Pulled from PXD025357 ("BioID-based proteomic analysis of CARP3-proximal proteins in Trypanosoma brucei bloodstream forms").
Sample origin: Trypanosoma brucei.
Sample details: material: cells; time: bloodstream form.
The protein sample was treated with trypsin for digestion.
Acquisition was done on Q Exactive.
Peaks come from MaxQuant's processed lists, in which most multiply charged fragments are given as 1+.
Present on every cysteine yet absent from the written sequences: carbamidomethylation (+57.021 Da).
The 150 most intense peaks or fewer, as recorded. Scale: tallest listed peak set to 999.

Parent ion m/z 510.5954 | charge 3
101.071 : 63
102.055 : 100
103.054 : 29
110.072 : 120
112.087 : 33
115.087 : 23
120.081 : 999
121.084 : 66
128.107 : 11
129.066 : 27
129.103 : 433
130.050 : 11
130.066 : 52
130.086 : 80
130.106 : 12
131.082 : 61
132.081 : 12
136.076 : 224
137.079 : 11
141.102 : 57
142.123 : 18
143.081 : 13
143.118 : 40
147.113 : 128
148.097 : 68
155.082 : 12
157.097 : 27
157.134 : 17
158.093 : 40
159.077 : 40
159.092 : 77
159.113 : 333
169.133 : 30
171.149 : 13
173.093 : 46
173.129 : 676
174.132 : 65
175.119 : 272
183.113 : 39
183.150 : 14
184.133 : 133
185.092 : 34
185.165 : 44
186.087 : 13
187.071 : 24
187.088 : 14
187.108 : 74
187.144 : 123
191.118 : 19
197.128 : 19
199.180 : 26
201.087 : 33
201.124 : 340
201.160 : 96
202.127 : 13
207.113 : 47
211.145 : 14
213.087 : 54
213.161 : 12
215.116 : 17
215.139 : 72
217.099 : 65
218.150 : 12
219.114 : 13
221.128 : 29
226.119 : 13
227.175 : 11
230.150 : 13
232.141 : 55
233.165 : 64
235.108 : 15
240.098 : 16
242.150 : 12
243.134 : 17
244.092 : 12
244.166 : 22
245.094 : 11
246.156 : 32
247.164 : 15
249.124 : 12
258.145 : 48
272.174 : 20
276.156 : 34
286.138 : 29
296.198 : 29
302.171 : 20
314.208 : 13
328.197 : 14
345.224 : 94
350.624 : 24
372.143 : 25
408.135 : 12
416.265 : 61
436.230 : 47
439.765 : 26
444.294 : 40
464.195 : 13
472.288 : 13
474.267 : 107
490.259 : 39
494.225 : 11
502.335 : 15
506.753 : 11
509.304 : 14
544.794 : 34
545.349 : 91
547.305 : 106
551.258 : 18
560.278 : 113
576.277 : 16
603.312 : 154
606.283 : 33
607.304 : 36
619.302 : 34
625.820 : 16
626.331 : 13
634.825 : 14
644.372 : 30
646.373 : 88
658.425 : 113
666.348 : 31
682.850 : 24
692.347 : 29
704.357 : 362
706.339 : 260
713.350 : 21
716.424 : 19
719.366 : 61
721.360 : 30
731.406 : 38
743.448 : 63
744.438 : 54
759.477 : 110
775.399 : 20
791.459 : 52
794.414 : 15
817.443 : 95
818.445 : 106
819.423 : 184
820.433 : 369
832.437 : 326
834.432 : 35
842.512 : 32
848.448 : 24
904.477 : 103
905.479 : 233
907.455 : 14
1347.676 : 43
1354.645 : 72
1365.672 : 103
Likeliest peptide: FNEENHTLTVLGR
Estimated confidence: very strong, 99%
Alternatives: none
Modifications: none
Chemical formula: C66H104N20O22
Protein: Cleavage and polyadenylation specificity factor-like protein, putative (Tb11.01.6170, Q381Y1)
Organism: Trypanosoma brucei
Observed mass: 1528.764 Da
Order not shown by the fragments: F1-N2, E3-H6
Fragment ions: 120.081 is imm F, 175.119 is y1, 110.072 is imm H, 658.425 is y6, 759.477 is y7, 1365.672 is y12-NH3, 102.055 is imm E, 345.224 is y3, 545.349 is y5, 121.084 is imm F 13C, 232.141 is y2, 158.093 is y1-NH3, 444.294 is y4, 112.087 is imm R-NH3, 296.198 is internal-LTV-H2O, 439.765 is y8-H2O++, 682.850 is y12-H2O++, 215.116 is y2-NH3, 625.820 is y11-H2O++, 328.197 is y3-NH3, 634.825 is y11++, 626.331 is y11-NH3++, 314.208 is internal-LTV